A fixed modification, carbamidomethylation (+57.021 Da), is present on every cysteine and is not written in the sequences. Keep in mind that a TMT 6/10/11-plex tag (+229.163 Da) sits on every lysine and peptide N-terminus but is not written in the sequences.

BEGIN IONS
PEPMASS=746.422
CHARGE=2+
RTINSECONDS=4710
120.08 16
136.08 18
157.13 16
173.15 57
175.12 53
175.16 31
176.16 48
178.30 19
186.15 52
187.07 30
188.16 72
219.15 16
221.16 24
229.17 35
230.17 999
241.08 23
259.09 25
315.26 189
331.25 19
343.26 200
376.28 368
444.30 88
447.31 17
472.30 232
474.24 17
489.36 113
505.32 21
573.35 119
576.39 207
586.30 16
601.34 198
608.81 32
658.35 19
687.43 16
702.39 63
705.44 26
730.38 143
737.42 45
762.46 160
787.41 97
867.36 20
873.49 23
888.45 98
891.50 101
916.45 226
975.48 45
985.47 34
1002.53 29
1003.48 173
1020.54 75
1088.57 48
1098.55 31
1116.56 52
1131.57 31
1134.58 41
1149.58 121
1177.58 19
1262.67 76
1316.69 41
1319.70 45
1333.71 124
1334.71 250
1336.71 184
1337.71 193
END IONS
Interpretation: LEEEGQ[Deamidated]SLK
Estimated confidence: very high, 99%
Calculated mass: 1490.8234 Da
Bond coverage: 8 of 8
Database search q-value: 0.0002
Protein: Glial fibrillary acidic protein (Gfap, P03995)
Location: 328-336
Stretches of unproven order: none
Identified fragments: 187.07: internal-EG, 230.17: tag ion, 241.08: internal-EE-H2O, 259.09: internal-EE, 315.26: a1, 343.26: b1, 376.28: y1, 444.30: a2, 472.30: b2, 489.36: y2, 573.35: a3, 576.39: y3, 601.34: b3, 687.43: y4-H2O, 702.39: a4, 705.44: y4, 730.38: b4, 737.42: precursor-H2O 2+, 762.46: y5, 787.41: b5, 873.49: y6-H2O, 888.45: a6, 891.50: y6, 916.45: b6, 975.48: a7, 985.47: b7-H2O, 1002.53: y7-H2O, 1003.48: b7, 1020.54: y7, 1088.57: a8, 1098.55: b8-H2O, 1116.56: b8, 1131.57: y8-H2O, 1149.58: y8

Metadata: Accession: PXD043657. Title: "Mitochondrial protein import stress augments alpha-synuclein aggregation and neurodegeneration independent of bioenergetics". Source organism: Mus musculus. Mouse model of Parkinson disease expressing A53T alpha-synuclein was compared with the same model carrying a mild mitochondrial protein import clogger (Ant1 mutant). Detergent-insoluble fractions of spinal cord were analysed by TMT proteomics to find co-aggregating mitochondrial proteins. The digest was prepared with trypsin. Measurements were performed with Orbitrap Fusion Lumos as the instrument.